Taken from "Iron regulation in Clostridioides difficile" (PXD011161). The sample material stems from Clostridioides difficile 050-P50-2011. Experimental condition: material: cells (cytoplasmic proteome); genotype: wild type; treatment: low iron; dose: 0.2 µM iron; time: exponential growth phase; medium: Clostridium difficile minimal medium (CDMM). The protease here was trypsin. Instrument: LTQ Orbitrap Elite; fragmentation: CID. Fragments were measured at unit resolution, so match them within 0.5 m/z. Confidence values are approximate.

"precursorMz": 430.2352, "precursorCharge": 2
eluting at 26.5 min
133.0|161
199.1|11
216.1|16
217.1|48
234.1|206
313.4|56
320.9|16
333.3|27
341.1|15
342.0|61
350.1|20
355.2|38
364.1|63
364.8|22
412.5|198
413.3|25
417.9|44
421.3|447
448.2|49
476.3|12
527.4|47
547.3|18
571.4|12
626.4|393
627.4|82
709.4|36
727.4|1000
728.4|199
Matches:
- RGVVDVTN - very high, 99%
Modified residues: none; Molecular formula: C35H62N12O13; Calculated monoisotopic mass: 858.4559 Da; Cleavages seen: 5 of 7
Labelled peaks: y1 133.0; y2 234.1; y3 333.3; y4 448.2; b3 313.4; b4 412.5; b5 527.4; b6 626.4; b7 727.4; y2-NH3 217.1; b7-H2O 709.4; precursor-H2O^2 421.3; b4+i 413.3; b6+i 627.4; b7+i 728.4